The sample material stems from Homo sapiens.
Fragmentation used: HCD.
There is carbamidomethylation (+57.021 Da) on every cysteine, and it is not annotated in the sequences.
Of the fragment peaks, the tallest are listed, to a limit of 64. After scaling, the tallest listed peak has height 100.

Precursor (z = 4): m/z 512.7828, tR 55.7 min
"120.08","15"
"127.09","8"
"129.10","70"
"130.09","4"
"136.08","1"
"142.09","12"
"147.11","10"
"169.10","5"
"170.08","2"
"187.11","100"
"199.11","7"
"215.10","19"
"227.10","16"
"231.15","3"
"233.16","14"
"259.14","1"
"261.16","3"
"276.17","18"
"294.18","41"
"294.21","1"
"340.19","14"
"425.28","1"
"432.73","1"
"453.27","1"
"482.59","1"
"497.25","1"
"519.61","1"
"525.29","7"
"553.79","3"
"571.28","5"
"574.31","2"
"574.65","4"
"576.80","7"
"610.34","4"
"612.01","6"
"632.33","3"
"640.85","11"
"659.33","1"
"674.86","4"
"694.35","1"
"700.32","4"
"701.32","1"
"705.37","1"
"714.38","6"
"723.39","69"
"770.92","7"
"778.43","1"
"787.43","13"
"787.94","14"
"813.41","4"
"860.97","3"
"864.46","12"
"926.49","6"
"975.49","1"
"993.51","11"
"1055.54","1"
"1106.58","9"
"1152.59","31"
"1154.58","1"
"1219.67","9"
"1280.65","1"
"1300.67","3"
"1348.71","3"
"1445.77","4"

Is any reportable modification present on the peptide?
Negative.

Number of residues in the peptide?
17 residues in total.

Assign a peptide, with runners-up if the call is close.
DVIFKPELLEGIREDFK
ID confidence: 0.99

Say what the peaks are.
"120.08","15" imm(F)
"127.09","8" n/a
"129.10","70" y1-H2O
"130.09","4" y1-NH3
"136.08","1" n/a
"142.09","12" n/a
"147.11","10" y1
"169.10","5" n/a
"170.08","2" n/a
"187.11","100" a2
"199.11","7" internal-PE-CO
"215.10","19" b2
"227.10","16" internal-PE
"231.15","3" n/a
"233.16","14" internal-IF-CO
"259.14","1" n/a
"261.16","3" internal-IF
"276.17","18" y2-H2O
"294.18","41" y2
"294.21","1" n/a
"340.19","14" internal-PEL
"425.28","1" n/a
"432.73","1" y7^2+
"453.27","1" internal-PELL
"482.59","1" y12^3+
"497.25","1" y8^2+
"519.61","1" n/a
"525.29","7" y13^3+
"553.79","3" y9^2+
"571.28","5" n/a
"574.31","2" y14^3+
"574.65","4" n/a
"576.80","7" n/a
"610.34","4" y10^2+
"612.01","6" y15^3+
"632.33","3" n/a
"640.85","11" n/a
"659.33","1" n/a
"674.86","4" y11^2+
"694.35","1" y5
"700.32","4" n/a
"701.32","1" n/a
"705.37","1" n/a
"714.38","6" y12-H2O^2+
"723.39","69" y12^2+
"770.92","7" n/a
"778.43","1" y13-H2O^2+
"787.43","13" y13^2+
"787.94","14" y13^2+ 13C
"813.41","4" n/a
"860.97","3" y14^2+
"864.46","12" y7
"926.49","6" n/a
"975.49","1" y8-H2O
"993.51","11" y8
"1055.54","1" n/a
"1106.58","9" y9
"1152.59","31" n/a
"1154.58","1" n/a
"1219.67","9" y10
"1280.65","1" n/a
"1300.67","3" n/a
"1348.71","3" y11
"1445.77","4" y12